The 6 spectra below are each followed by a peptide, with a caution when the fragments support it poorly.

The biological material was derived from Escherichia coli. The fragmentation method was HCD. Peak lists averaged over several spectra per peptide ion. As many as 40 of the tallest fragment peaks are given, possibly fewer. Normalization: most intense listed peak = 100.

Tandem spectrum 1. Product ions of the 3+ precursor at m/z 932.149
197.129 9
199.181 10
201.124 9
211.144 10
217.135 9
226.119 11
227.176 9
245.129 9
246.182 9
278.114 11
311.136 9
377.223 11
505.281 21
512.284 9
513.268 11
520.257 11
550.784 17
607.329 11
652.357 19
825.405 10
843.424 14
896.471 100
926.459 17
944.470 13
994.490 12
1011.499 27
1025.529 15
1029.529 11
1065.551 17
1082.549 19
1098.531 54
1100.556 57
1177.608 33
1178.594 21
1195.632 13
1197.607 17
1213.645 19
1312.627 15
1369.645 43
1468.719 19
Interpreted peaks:
y2 +VK 246.182
y3 +M 377.223
y5 +GA 505.281
y8 +PFF 896.471
y9 +D 1011.499
y10 +S 1098.531
y11 +V 1197.607
y12 +D 1312.627
y13 +G 1369.645
y14 +V 1468.719
b5 512.284
b8 +TTE 843.424
b9 +T 944.470
y21-H2O(2+) 1082.549
b8-H2O 825.405
PF-CO internal 217.135
PF internal 245.129
PFFGA internal 520.257
First choice: ALAQQTTETIGLVVGDVSDPFFGAMVK
Confidence: 95%
Other contenders: none close

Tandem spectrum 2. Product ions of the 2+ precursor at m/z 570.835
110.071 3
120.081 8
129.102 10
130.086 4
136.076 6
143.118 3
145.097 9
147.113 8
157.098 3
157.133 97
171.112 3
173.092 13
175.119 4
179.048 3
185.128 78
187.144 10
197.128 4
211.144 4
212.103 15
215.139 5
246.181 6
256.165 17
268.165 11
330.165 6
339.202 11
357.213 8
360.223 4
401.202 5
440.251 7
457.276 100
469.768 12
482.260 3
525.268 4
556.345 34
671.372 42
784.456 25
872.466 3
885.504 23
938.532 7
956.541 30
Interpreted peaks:
y1 +K 147.113
y2 +V 246.181
y3 +N 360.223
y4 +P 457.276
y5 +V 556.345
y6 +D 671.372
y7 +L 784.456
y8 +T 885.504
y9 +A 956.541
b2 +AL 185.128
b3 +A 256.165
b4 +T 357.213
y1-H2O 129.102
y1-NH3 130.086
y4-NH3 440.251
y9-H2O 938.532
y9-H2O(2+) 469.768
b4-H2O 339.202
a2 157.133
AT-CO internal 145.097
AT internal 173.092
TL-CO internal 187.144
VP internal 197.128
PN internal 212.103
TL internal 215.139
TLD internal 330.165
ATLD internal 401.202
First choice: ALATLDVPNVK
Confidence: 99%
Other contenders: none close

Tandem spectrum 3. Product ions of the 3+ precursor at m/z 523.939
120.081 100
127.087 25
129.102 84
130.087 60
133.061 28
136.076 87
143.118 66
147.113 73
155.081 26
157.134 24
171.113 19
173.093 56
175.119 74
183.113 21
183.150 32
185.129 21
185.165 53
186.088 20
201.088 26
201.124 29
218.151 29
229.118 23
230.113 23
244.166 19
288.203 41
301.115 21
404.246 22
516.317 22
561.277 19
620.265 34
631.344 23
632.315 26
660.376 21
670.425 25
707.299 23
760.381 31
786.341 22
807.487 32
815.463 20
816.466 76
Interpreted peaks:
y1 +R 175.119
y2 +I 288.203
y6 670.425
y7 +H 807.487
y7(2+) 404.246
b2 +AE 201.088
a2 173.093
NDA internal 301.115
Y immonium 136.076
First choice: AENDAYVHATPLIR
Confidence: 90%
Other contenders: none close

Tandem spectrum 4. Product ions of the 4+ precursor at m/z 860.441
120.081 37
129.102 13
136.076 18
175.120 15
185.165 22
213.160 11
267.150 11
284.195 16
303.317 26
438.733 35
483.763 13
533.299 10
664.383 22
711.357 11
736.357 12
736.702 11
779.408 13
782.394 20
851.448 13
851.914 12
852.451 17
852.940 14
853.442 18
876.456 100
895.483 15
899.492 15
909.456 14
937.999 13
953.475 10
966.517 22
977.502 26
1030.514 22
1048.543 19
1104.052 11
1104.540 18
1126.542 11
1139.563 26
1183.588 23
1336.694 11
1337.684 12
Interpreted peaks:
y1 +R 175.120
y6 664.383
y7 +D 779.408
y8 +P 876.456
y8(2+) 438.733
y9 +T 977.502
y10 +A 1048.543
b7 711.357
b8 +A 782.394
b9 +L 895.483
b10 +A 966.517
b10(2+) 483.763
b11(2+) +V 533.299
b20(2+) 1030.514
b21(2+) +F 1104.052
b21(3+) 736.357
b22(2+) +A 1139.563
LAV internal 284.195
F immonium 120.081
b21(3+) isotope 736.702
b21(2+) isotope 1104.540
First choice: ANHFAGLALAVSGLEDEHLNFALATPDGTFALR
Confidence: 90%
Other contenders: none close

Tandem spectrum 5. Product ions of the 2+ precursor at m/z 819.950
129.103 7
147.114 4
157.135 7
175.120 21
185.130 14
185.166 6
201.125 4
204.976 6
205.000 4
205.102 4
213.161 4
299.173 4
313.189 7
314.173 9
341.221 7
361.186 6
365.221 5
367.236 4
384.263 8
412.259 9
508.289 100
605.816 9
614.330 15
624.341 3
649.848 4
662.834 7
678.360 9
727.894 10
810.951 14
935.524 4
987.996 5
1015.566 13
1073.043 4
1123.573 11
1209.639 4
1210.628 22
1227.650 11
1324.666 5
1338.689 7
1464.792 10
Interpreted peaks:
y1 +R 175.120
y3 +GE 361.186
y9 1015.566
y9(2+) 508.289
y11 +PD 1227.650
y11(2+) 614.330
y12(2+) +A 649.848
y13(2+) +G 678.360
y14(2+) +V 727.894
b2 +AL 185.130
b4 +VG 341.221
b5 +A 412.259
b7 +PD 624.341
b15 1464.792
y11-H2O 1209.639
y11-NH3 1210.628
y11-NH3(2+) 605.816
y13-NH3 1338.689
a2 157.135
a5 384.263
precursor-H2O(2+) 810.951
LV-CO internal 185.166
LV internal 213.161
First choice: ALVGAPDGSQIIRGER
Confidence: 90%
Other contenders: none close

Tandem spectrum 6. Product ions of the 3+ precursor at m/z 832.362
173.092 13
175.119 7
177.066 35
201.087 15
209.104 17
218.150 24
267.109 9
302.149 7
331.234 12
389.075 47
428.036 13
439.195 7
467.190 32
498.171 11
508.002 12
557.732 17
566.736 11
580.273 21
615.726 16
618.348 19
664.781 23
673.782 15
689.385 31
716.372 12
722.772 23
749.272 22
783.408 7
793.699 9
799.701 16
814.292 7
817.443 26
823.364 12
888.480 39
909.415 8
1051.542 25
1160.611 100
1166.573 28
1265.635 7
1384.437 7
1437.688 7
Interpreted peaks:
y2 +AK 218.150
y3 +L 331.234
y6 +SAE 618.348
y7 +A 689.385
y8 +Q 817.443
y9 +A 888.480
y10 +Y 1051.542
y11 +D 1166.573
y12 +V 1265.635
y14 +GD 1437.688
b2 +AE 201.087
b4 +EH 467.190
b5 +I 580.273
b11(2+) 615.726
b13(2+) +VD 722.772
y18-H3PO4(2+) 909.415
b8-H3PO4 823.364
b11-H3PO4(2+) 566.736
b13-H3PO4(2+) 673.782
a2 173.092
a4 439.195
precursor-H3PO4(3+) 799.701
EH internal 267.109
First choice: AEEHISSS[Phospho]HGDVDYAQASAELAK
Confidence: 35%
Other contenders: AEEHISS[Phospho]SHGDVDYAQASAELAK, probability 35%; AEEHIS[Phospho]SSHGDVDYAQASAELAK, probability 30%
Too few site-determining ions to place the modification firmly.